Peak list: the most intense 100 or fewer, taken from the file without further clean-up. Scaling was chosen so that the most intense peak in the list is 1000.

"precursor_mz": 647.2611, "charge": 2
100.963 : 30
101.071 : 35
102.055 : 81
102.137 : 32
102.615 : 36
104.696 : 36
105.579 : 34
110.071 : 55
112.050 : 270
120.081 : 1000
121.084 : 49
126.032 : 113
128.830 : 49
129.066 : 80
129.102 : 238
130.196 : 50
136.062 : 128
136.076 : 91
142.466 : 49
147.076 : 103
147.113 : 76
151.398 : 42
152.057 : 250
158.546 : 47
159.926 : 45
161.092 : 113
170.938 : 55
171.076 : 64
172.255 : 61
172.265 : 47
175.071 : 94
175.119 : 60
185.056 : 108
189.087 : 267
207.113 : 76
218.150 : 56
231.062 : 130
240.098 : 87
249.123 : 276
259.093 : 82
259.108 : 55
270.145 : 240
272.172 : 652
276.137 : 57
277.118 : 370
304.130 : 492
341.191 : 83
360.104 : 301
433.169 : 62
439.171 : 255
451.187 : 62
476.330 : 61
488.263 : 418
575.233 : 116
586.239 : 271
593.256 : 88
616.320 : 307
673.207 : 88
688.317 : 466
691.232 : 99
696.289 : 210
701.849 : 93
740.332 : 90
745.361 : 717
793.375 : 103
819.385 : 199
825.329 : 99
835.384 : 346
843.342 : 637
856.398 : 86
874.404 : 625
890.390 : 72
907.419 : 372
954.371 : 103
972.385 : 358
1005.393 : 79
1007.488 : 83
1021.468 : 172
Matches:
#1 SSFEEQFS(+79.97)PR, secure
Modifications: phosphorylation on S8 | Elemental formula: C53H77N14O22P | Precursor error: +0.2 ppm | Protein match: Alpha-type protein kinase domain-containing protein (A0A913YW37) | Protein's organism: Exaiptasia diaphana | Order not fixed by the main ion series: E5-Q6
Annotated peaks: 101.071 [imm(Q)], 102.055 [imm(E)], 120.081 [imm(F)], 121.084 [imm(F) 13C], 147.076 [a2], 175.071 [b2], 175.119 [y1], 249.123 [internal FE-CO], 259.093 [internal EE], 259.108 [internal FE-H2O], 272.172 [y2], 276.137 [internal QF], 277.118 [internal FE], 304.130 [b3-H2O], 341.191 [y3-H3PO4], 433.169 [b4-H2O], 439.171 [y3], 451.187 [b4], 488.263 [y4-H3PO4], 586.239 [y4], 616.320 [y5-H3PO4], 696.289 [y5-H2O], 745.361 [y6-H3PO4], 825.329 [y6-H2O], 843.342 [y6], 874.404 [y7-H3PO4], 954.371 [y7-H2O], 972.385 [y7], 1021.468 [y8-H3PO4]

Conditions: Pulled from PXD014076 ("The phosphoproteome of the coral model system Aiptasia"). organism=Exaiptasia diaphana. Sample details: material: whole anemones; extract: TiO2 phosphopeptide enrichment after high pH fractionation. Digestion: trypsin. The peak lists were processed by MaxQuant, which moves fragments of known charge to their 1+ m/z.